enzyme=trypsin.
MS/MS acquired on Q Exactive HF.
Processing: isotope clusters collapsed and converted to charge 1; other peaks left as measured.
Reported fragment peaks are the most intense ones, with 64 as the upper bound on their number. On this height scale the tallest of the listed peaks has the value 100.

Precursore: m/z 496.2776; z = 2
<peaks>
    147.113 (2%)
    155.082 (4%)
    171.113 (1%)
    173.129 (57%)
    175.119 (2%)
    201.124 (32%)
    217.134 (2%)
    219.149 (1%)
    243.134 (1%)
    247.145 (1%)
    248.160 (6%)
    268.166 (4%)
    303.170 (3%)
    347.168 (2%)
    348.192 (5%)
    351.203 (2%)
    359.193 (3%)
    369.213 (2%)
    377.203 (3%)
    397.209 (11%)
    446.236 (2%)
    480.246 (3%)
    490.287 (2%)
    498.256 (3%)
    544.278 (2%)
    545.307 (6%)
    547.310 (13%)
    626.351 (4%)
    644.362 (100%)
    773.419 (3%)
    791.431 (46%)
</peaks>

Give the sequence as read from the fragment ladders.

Charge 2+ and m/z 496.2776 put the neutral mass of the precursor at 990.541 Da.

y ions, from the C-terminus, starting at water plus a proton (19.018):
y1 147.113: +128.095 = K
y2 248.160: +101.047 = T
y3 377.203: +129.043 = E
y4 490.287: +113.084 = L/I
y5 547.310: +57.023 = G
y6 644.362: +97.052 = P
y7 791.431: +147.069 = F
Step from the final y ion to the whole peptide (MH+): 200.12 = maybe L/I + S, or T + V; order not shown

The b series is read from the N-terminus and starts from a proton (1.007):
b2 201.124: +200.117 = maybe L/I + S, or T + V; order not shown
b3 348.192: +147.068 = F

These singly charged ions give only part of the sequence: [200.117]FPGLETK. I and L are not distinguished.

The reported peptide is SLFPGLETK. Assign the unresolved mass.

The gap of 200.117 is SL, calculated 200.116.
The whole peptide comes to 990.539 Da, against 990.541 measured.

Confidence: firm, 99%
Fragment assignments: 147.113 (y1), 248.160 (y2), 377.203 (y3), 490.287 (y4), 547.310 (y5), 644.362 (y6), 791.431 (y7), 201.124 (b2), 348.192 (b3), 359.193 (y3-H2O), 626.351 (y6-H2O), 773.419 (y7-H2O), 173.129 (a2), 155.082 (int PG), 171.113 (int GL), 243.134 (int LE), 268.166 (int PGL), 397.209 (int PGLE), 498.256 (int PGLET)